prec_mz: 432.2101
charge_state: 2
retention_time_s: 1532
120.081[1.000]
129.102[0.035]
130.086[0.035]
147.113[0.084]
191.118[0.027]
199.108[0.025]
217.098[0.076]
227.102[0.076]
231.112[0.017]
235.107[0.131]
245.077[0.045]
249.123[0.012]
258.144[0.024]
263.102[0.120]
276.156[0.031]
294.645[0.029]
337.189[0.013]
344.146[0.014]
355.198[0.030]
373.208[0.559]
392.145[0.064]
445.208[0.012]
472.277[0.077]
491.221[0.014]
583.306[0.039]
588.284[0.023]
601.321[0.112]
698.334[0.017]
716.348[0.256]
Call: FDEVPEK
Estimated confidence: almost certain
Close rivals: none close
Modifications: none | Source protein: DNA, SC102 (AO090102000327, Q2UAM5) | Protein positions: 86-92 | Species: Aspergillus oryzae | Precursor neutral mass: 862.406 Da | Termini: one end was not made by the enzyme
Identified fragments: [(120.081, "F immonium"), (373.208, "y(3)"), (716.348, "y(6)"), (235.107, "a(2)"), (263.102, "b(2)"), (601.321, "y(5)"), (147.113, "y(1)"), (472.277, "y(4)"), (227.102, "int(PE)"), (392.145, "b(3)"), (245.077, "int(DE)"), (583.306, "y(5)-H2O"), (130.086, "y(1)-NH3"), (129.102, "y(1)-H2O"), (276.156, "y(2)"), (355.198, "y(3)-H2O"), (199.108, "int(PE-CO)"), (258.144, "y(2)-H2O"), (698.334, "y(6)-H2O"), (344.146, "int(DEV)")]

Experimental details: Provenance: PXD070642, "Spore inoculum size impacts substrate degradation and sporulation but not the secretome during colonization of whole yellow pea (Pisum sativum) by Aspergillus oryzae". Organisms in this study: Lathyrus oleraceus and Aspergillus oryzae RIB40. The study asks how spore inoculum size affects solid-state fermentation of whole yellow pea by Aspergillus oryzae, grown for 7 days. Aqueous extracts of colonized peas from different inoculum sizes were compared by secretome proteomics, alongside enzyme assays, colonization, biomass loss and sporulation. Aqueous extracts of colonized peas; SDC lysis, TCEP/CAA reduction-alkylation, Lys-C/trypsin digestion, C18 cleanup; nanoLC C18 85 min gradient, Orbitrap Exploris 480 DDA HCD, technical triplicates. Enzyme used for proteolysis: trypsin. Instrument: Orbitrap Exploris 480.